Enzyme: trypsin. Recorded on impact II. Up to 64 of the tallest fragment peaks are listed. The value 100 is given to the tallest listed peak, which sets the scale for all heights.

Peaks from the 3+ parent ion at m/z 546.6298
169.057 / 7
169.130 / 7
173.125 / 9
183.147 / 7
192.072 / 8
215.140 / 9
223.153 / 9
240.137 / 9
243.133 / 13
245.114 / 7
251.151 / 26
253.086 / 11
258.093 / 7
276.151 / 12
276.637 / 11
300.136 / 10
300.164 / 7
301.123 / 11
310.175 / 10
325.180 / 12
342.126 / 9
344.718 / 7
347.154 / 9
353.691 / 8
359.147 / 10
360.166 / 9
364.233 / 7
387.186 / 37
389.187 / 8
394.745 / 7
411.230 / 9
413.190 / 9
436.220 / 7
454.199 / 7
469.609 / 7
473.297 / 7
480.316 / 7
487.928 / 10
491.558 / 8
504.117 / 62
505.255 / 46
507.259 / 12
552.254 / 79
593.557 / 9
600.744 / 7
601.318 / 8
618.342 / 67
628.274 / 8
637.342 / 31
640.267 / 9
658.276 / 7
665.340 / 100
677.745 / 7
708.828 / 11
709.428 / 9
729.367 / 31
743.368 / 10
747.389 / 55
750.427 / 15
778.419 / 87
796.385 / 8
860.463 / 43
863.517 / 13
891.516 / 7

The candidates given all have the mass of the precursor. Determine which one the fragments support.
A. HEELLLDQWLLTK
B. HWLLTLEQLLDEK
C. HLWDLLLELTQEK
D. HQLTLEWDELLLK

Candidate C.

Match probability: 0.99
Peaks accounted for: 215.140 (int. LT), 223.153 (a2), 243.133 (int. LE), 251.151 (b2), 276.151 (y2), 276.637 (b4 2+), 387.186 (y3-NH3), 505.255 (y4), 552.254 (b4), 601.318 (y5-NH3), 618.342 (y5), 637.342 (a5), 665.340 (b5), 729.367 (y6-H2O), 747.389 (y6), 750.427 (a6), 778.419 (b6), 860.463 (y7), 891.516 (b7)